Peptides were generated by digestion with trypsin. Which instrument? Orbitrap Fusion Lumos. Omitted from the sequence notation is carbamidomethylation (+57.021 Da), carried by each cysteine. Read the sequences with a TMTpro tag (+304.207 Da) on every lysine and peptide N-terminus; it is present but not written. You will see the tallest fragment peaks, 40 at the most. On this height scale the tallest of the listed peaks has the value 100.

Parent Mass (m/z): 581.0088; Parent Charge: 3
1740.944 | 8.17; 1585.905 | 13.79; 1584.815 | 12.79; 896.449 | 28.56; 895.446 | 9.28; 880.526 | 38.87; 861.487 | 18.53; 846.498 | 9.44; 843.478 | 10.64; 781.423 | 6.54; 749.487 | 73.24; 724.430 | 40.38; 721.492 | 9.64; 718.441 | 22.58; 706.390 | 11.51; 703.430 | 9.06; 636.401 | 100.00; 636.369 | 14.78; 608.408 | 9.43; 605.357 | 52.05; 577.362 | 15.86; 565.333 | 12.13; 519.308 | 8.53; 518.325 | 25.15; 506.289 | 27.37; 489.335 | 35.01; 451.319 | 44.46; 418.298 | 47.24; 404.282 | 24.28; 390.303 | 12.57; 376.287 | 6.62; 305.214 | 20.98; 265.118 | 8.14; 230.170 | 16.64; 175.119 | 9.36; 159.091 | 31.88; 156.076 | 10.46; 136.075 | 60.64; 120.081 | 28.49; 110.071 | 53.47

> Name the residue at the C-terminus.
Lysine, symbol K.

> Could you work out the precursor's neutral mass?
1740.005 Da, from (m/z − 1.00728) × 3.

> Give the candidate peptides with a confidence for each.
LAFLMHSWK [99%]

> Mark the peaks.
imm. H (110.071), imm. F (120.081), imm. W (159.091), whole tag (305.214), a1 (390.303), b1 (418.298), y1 (451.319), b2 (489.335), a3 (608.408), b3 (636.401), a4 (721.492), y3 (724.430), b4 (749.487), y4-H2O (843.478), y4 (861.487), b5 (880.526)

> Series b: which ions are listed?
b1, b2, b3, b4 and b5.

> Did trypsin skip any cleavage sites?
No missed sites.

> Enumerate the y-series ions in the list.
y1, y3 and y4.